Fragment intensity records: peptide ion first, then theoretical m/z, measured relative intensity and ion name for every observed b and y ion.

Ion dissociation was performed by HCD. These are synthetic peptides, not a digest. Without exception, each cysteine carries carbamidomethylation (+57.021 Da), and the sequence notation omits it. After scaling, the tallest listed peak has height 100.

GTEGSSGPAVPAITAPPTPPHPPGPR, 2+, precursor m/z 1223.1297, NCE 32
pk 175.119 2 (y1)
pk 288.119 1 (b3)
pk 345.140 1 (b4)
pk 426.246 3 (y4)
pk 432.173 2 (b5)
pk 523.299 33 (y5)
pk 576.226 2 (b7)
pk 673.279 1 (b8)
pk 744.316 8 (b9)
pk 757.410 2 (y7)
pk 801.941 7 (y16^2)
pk 843.384 20 (b10)
pk 851.475 1 (y17^2)
pk 854.463 22 (y8)
pk 935.520 3 (y19^2)
pk 940.437 1 (b11)
pk 955.511 2 (y9)
pk 1011.474 2 (b12)
pk 1052.564 7 (y10)
pk 1079.574 1 (y23^2)
pk 1124.558 2 (b13)
pk 1149.616 73 (y11)
pk 1220.653 13 (y12)
pk 1296.643 4 (b15)
pk 1321.701 20 (y13)
pk 1434.785 7 (y14)
pk 1505.822 3 (y15)
pk 1602.875 100 (y16)
pk 1701.943 4 (y17)
pk 1870.033 2 (y19)
pk 1922.961 2 (b21)

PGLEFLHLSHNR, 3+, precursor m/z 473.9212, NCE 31
pk 155.081 26 (b2)
pk 175.119 12 (y1)
pk 213.614 2 (y3^2)
pk 257.130 2 (y4^2)
pk 268.166 9 (b3)
pk 289.162 7 (y2)
pk 313.672 6 (y5^2)
pk 382.202 33 (y6^2)
pk 397.208 12 (b4)
pk 397.713 21 (b7^2)
pk 426.221 14 (y3)
pk 438.744 10 (y7^2)
pk 454.255 3 (b8^2)
pk 497.771 1 (b9^2)
pk 512.278 20 (y8^2)
pk 513.253 72 (y4)
pk 544.277 13 (b5)
pk 566.301 3 (b10^2)
pk 576.799 21 (y9^2)
pk 623.322 1 (b11^2)
pk 626.337 68 (y5)
pk 633.341 24 (y10^2)
pk 657.361 14 (b6)
pk 661.852 100 (y11^2)
pk 763.396 42 (y6)
pk 794.420 7 (b7)
pk 876.480 12 (y7)
pk 1023.548 6 (y8)
pk 1152.591 3 (y9)

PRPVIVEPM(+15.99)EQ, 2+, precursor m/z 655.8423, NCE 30
pk 147.076 15 (y1)
pk 254.161 17 (b2)
pk 276.119 5 (y2)
pk 396.242 4 (b7^2)
pk 423.154 4 (y3)
pk 444.769 11 (b8^2)
pk 450.282 5 (b4)
pk 518.286 10 (b9^2)
pk 520.207 49 (y4)
pk 563.366 13 (b5)
pk 582.808 9 (b10^2)
pk 649.250 3 (y5)
pk 662.435 26 (b6)
pk 791.477 100 (b7)
pk 888.530 2 (b8)
pk 1035.566 12 (b9)
pk 1057.523 2 (y9)
pk 1164.608 8 (b10)